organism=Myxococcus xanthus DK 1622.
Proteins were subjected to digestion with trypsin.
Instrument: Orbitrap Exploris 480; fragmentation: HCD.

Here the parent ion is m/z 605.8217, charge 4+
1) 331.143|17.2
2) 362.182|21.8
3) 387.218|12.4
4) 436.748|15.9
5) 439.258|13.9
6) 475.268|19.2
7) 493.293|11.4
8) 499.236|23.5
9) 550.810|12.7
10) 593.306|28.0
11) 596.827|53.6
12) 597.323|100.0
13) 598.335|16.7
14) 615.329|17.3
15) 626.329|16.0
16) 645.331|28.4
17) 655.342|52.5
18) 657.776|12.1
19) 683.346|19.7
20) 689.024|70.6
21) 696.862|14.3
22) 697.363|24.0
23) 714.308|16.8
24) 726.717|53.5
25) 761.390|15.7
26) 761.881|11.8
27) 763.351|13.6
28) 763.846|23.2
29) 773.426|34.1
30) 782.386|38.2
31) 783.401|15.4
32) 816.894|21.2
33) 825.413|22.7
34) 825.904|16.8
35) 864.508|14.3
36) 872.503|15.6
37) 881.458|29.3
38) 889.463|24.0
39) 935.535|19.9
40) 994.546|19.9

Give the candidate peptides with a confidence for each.
ELLTSVKQEYEDIVKNEVQR
Confidence: 0.99

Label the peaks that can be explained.
645.331 = y5, 773.426 = y6, 387.218 = y6++, 872.503 = y7, 436.748 = y7++, 493.293 = y8++, 550.810 = y9++, 615.329 = y10++, 696.862 = y11++, 761.390 = y12++, 825.413 = y13++, 889.463 = y14++, 593.306 = y14+++, 626.329 = y15+++, 655.342 = y16+++, 689.024 = y17+++, 726.717 = y18+++, 816.894 = y13-NH3++, 439.258 = b4-H2O, 697.363 = y11++ isotope